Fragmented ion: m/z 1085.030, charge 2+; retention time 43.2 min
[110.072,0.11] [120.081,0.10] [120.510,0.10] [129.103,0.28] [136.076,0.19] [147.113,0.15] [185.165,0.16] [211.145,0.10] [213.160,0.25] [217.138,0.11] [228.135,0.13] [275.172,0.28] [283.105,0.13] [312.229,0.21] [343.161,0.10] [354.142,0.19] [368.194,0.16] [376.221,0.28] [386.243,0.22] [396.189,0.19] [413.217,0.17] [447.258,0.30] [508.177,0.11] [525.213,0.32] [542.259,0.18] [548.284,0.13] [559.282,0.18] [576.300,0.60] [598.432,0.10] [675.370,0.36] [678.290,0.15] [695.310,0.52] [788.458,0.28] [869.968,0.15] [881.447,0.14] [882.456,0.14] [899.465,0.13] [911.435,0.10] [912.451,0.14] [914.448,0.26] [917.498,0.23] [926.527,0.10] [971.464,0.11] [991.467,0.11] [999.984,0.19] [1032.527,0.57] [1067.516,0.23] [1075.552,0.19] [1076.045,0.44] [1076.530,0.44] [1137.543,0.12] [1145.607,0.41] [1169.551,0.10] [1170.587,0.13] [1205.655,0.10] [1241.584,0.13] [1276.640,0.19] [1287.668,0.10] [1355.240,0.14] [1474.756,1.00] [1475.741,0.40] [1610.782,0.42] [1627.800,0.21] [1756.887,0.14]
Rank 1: GLGNAEH(ox)PTMLDELVEATGAK, 0.99
Modifications: oxidation on H7
Explained intensity: 65%
Protein: H(2)/formate:CoB-CoM heterodisulfide,ferredoxin reductase subunit B2 (hdrB2, Q6LYD8)
Position in protein: 163-183
Measured neutral mass: 2168.045 Da
Annotated peaks: {"y1": 147.113, "y3": 275.172, "y4": 376.221, "y5": 447.258, "y6": 576.300, "y7": 675.370, "y8": 788.458, "y9": 917.498, "y10": 1032.527, "y11": 1145.607, "y12": 1276.640, "y14": 1474.756, "y15": 1627.800, "y17^2+": 914.448, "y18^2+": 971.464, "y19^2+": 999.984, "b3": 228.135, "b5": 413.217, "b6": 542.259, "b7": 695.310, "b11": 1137.543, "y1-18": 129.103, "y6-17": 559.282, "y15-17": 1610.782, "y19-17^2+": 991.467, "b5-17": 396.189, "b7-17": 678.290, "p-17^2+": 1076.530, "int LV-28": 185.165, "int LV": 213.160, "int EH(ox)": 283.105, "int AEH(ox)": 354.142, "immonium H": 110.072}

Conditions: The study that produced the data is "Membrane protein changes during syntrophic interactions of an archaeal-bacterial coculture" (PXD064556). Species listed for the study: Nitratidesulfovibrio vulgaris str. Hildenborough and Methanococcus maripaludis S2. The peptides result from digestion with trypsin. Spectra were recorded on Orbitrap Exploris 480 using HCD fragmentation.